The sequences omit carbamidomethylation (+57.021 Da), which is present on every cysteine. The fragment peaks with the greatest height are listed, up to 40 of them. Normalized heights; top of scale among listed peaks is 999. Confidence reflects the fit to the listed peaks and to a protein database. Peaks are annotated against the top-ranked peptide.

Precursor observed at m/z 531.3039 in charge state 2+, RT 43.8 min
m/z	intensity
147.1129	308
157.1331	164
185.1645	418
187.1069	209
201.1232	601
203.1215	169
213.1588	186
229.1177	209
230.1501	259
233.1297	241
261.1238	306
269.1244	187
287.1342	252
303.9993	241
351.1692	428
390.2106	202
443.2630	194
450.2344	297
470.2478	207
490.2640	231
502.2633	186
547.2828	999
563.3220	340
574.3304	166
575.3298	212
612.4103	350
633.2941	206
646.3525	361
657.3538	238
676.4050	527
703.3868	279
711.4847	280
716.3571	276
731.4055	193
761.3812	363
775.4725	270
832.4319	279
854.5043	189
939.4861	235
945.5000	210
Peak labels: 147.1129: y1, 351.1692: y3, 450.2344: y4, 563.3220: y5, 676.4050: y6, 775.4725: y7, 287.1342: b3, 612.4103: y6-CH4SO, 269.1244: b3-H2O
Likeliest peptide: ASQVLLVGM[Oxidation]K [firm, 99%]
Mods: oxidation on M9 | Elemental formula: C46H84N12O14S | Error: -1.7 ppm | Share of listed intensity explained: 26% | Bonds covered: 6 of 9 | Protein: SUMO-activating enzyme subunit 1 (SAE1, A2VE14) | Protein positions: 36-45 | Protein's organism: Bos taurus | Observed mass: 1060.593 Da | Order not shown by the fragments: A1-Q3, G8-M9
Further peaks fit a co-eluting peptide: TKPYIQVDVGGGQTK, charge 3, m/z 530.96; its peaks: 230.1501: b2, 490.2640: b4, 547.2828: y6, 646.3525: y7, 731.4055: b6, 761.3812: y8, 945.5000: b8

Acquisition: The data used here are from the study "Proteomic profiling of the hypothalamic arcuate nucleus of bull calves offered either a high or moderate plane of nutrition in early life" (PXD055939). The sample comes from Bos taurus. Sample conditions: material: hypothalamic arcuate nucleus. The digestion used trypsin. Setup: Q Exactive HF, HCD.